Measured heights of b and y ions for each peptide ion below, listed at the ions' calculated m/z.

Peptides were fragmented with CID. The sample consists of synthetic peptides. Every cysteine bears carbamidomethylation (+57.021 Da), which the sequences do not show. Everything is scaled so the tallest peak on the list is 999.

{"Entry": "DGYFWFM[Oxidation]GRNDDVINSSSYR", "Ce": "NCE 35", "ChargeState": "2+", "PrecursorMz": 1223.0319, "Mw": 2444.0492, "mz": [425.21,483.19,512.25,599.28,645.77,669.27,703.29,713.32,713.34,741.85,760.80,810.33,816.34,826.41,866.87,888.90,923.90,925.47,963.37,981.94,1040.50,1054.44,1155.53,1176.49,1269.57,1290.54,1405.56,1425.67,1482.69,1520.59,1619.66,1629.73,1732.74,1776.80,1846.79,1933.82], "abundance": [11,3,25,54,2,16,4,71,71,30,2,8,8,50,3,14,12,999,11,26,659,1,61,57,64,48,272,7,15,327,19,3,24,1,5,5], "ann": ["y3","b4","y4","y5","b10++","b5","b11++","y6","y12++","y13++","b12++","b13++","b6","y7","b14++","y15++","b15++","y8","b7","y16++","y9","b18++","y10","b9","y11","b10","b11","y12","y13","b12","b13","y14","b14","y15","b15","b16"]}

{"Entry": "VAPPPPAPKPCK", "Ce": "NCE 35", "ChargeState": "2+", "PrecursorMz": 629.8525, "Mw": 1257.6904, "mz": [268.17,307.14,365.22,399.22,404.20,428.26,447.75,462.27,496.27,532.29,544.80,556.80,559.32,580.32,700.38,727.41,797.43,855.51,894.49,952.56,991.54,1088.59,1112.59], "abundance": [2,1,5,1,24,1,43,1,13,2,999,3,2,17,1,1,2,2,14,1,24,5,3], "ann": ["b3","y2","b4","y7++","y3","b9++","y8++","b5","y9++","y4","y10++","b11++","b6","y11++","y6","b8","y7","b9","y8","b10","y9","y10","b11"]}

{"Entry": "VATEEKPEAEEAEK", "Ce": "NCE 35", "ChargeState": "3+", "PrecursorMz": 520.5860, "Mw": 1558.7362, "mz": [147.11,171.11,174.10,238.62,272.16,276.16,303.14,329.67,347.19,378.20,401.20,403.18,442.72,476.24,478.24,530.25,542.76,580.28,605.28,607.28,642.80,644.80,658.34,676.31,707.32,730.84,755.39,805.36,884.44,902.41,955.47,1030.51,1084.52,1159.55,1213.56,1284.60], "abundance": [8,351,3,3,81,20,23,12,132,10,64,9,36,131,31,23,22,712,73,27,69,754,84,137,96,999,5,29,18,153,1,7,2,7,1,1], "ann": ["y1","b2","y3++","y4++","b3","y2","y5++","b6++","y3","b7++","b4","y7++","b8++","y4","b9++","b5","b10++","y10++","y5","b11++","b12++","y11++","b6","y6","b13++","y13++","b7","y7","b8","y8","b9","y9","b10","y10","b11","b12"]}

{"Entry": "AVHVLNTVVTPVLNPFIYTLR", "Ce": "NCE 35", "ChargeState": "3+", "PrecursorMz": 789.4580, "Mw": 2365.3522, "mz": [288.20,308.17,317.69,333.20,368.21,389.25,407.24,417.75,455.26,467.28,512.28,517.80,520.32,552.31,566.33,568.83,615.86,618.36,634.37,665.40,666.89,672.41,717.41,729.43,735.41,766.95,777.95,812.47,816.48,834.48,851.49,908.03,909.52,924.02,933.55,980.57,989.56,1023.56,1034.60,1040.09,1096.63,1098.63,1131.65,1136.65,1148.16,1230.72,1235.71,1332.77,1343.80,1433.82,1457.85,1532.88], "abundance": [18,20,2,9,3,38,38,35,90,66,68,88,43,179,130,35,290,38,44,91,999,399,506,282,299,150,219,44,79,136,44,165,624,45,267,62,117,492,388,29,21,23,25,214,12,53,29,185,31,43,7,10], "ann": ["y2","b3","b6++","y5++","b7++","y3","b4","b8++","y7++","b9++","y8++","b10++","b5","y4","b11++","y9++","b12++","y10++","b6","y5","y11++","b13++","y12++","b14++","b7","y13++","b15++","y6","y14++","b8","b16++","b17++","y7","y16++","b9","y17++","b18++","y8","b10","b19++","b20++","y19++","b11","y9","y20++","b12","y10","y11","b13","y12","b14","y13"]}

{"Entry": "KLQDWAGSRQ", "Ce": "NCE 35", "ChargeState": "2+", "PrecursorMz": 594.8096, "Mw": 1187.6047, "mz": [242.19,259.64,303.18,336.18,352.68,370.24,390.21,400.21,410.19,447.23,474.22,485.27,518.27,521.78,530.76,671.35,704.35,742.39,799.41,819.37,886.44,947.43,1042.54,1060.52], "abundance": [65,4,27,7,71,51,48,2,1,309,17,537,360,269,259,77,999,106,27,408,22,473,55,378], "ann": ["b2","y5++","y2","b5++","y6++","b3","y3","b7++","y7++","y4","y8++","b4","y5","b9++","y9++","b5","y6","b6","b7","y7","b8","y8","b9","y9"]}

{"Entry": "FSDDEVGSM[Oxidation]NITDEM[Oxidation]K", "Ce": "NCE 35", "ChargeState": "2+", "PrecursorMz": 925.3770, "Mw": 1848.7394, "mz": [294.15,350.13,423.19,465.16,507.22,538.22,579.24,594.20,628.78,639.27,693.27,693.30,750.29,750.81,752.35,808.33,837.33,851.84,866.39,984.36,1013.43,1098.40,1100.46,1157.48,1211.49,1256.55,1312.54,1385.59,1427.56,1500.62,1556.61,1615.65,1703.64], "abundance": [31,10,49,96,9,171,8,94,31,470,207,207,53,53,76,45,31,7,184,58,109,25,191,999,237,281,77,65,107,26,41,3,35], "ann": ["y2","b3","y3","b4","y8++","y4","y10++","b5","y11++","y5","b6","y12++","b7","y13++","y6","y14++","b8","y15++","y7","b9","y8","b10","y9","y10","b11","y11","b12","y12","b13","y13","b14","y14","b15"]}

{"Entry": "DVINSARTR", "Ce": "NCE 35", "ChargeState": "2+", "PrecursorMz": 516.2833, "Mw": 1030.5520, "mz": [175.12,215.10,252.16,276.17,295.67,328.19,352.69,409.24,429.23,432.27,442.23,458.77,503.30,529.26,590.34,600.30,704.38,756.40,817.46,857.45], "abundance": [70,83,9,35,29,22,62,153,5,18,11,999,31,7,29,5,70,39,20,53], "ann": ["y1","b2","y4++","y2","y5++","b3","y6++","y7++","b8++","y3","b4","y8++","y4","b5","y5","b6","y6","b7","y7","b8"]}

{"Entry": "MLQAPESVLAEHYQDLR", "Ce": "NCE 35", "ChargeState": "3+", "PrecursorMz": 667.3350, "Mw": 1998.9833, "mz": [202.12,245.13,266.15,288.20,373.19,403.23,416.21,444.23,480.73,516.25,531.29,541.28,572.79,622.33,653.83,670.32,694.35,730.36,735.36,757.35,778.89,799.39,814.41,831.41,856.90,878.44,913.44,934.98,960.45,969.51,1031.49,1040.54,1144.57,1169.59,1243.64,1306.65,1330.68,1469.71,1556.77,1627.81], "abundance": [1,56,1,97,90,3,17,94,5,12,7,4,27,10,3,1,9,12,13,5,458,4,391,11,170,999,4,118,8,3,8,2,3,1,1,1,1,6,1,1], "ann": ["y3++","b2","y4++","y2","b3","y3","y6++","b4","y7++","y8++","y4","b5","y9++","y10++","b12++","b6","y5","y12++","b13++","b7","y13++","b14++","y14++","y6","b15++","y15++","b16++","y16++","y7","b9","y8","b10","y9","b11","y10","b12","y11","b13","y13","y14"]}

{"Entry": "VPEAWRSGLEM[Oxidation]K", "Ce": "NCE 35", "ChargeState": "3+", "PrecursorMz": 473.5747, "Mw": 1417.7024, "mz": [147.11,197.13,212.10,268.64,294.15,297.15,326.17,340.67,370.20,397.21,413.71,418.72,423.19,511.76,536.27,547.28,563.29,583.29,593.30,611.80,636.81,660.32,680.33,739.39,826.42,836.43,883.44,996.53,1022.51,1093.55,1125.57], "abundance": [5,53,4,4,83,3,33,2,19,16,14,13,17,86,11,146,159,4,11,933,29,999,14,3,1,1,1,1,1,1,1], "ann": ["y1","b2","y3++","y4++","y2","y5++","b3","y6++","b6++","b4","b7++","y7++","y3","y8++","y4","y9++","b10++","b5","y5","y10++","b11++","y11++","y6","b6","b7","y7","b8","b9","y8","y9","b10"]}

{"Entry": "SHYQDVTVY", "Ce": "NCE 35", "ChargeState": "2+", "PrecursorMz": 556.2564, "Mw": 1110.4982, "mz": [182.08,225.10,258.61,281.15,316.13,365.66,382.20,388.16,416.19,465.72,481.27,516.22,596.29,631.25,724.35,730.32,831.36,887.41,930.43], "abundance": [281,4,1,104,2,3,104,4,51,865,10,27,10,18,3,257,259,5,999], "ann": ["y1","b2","b4++","y2","b5++","b6++","y3","b3","b7++","b8++","y4","b4","y5","b5","y6","b6","b7","y7","b8"]}

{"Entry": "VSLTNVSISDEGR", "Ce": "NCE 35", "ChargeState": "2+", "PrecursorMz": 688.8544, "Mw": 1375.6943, "mz": [232.14,300.19,338.67,382.18,401.24,431.72,488.74,515.28,539.26,563.24,595.80,614.35,639.32,676.33,701.38,763.36,814.47,862.43,901.50,976.47,1016.53,1077.52,1145.57,1190.60,1202.59,1277.63], "abundance": [22,7,4,3,43,2,5,75,14,474,72,212,39,121,32,999,81,234,21,234,33,185,23,36,7,11], "ann": ["y2","b3","y6++","y7++","b4","y8++","y9++","b5","y10++","y5","y11++","b6","y12++","y6","b7","y7","b8","y8","b9","y9","b10","y10","b11","y11","b12","y12"]}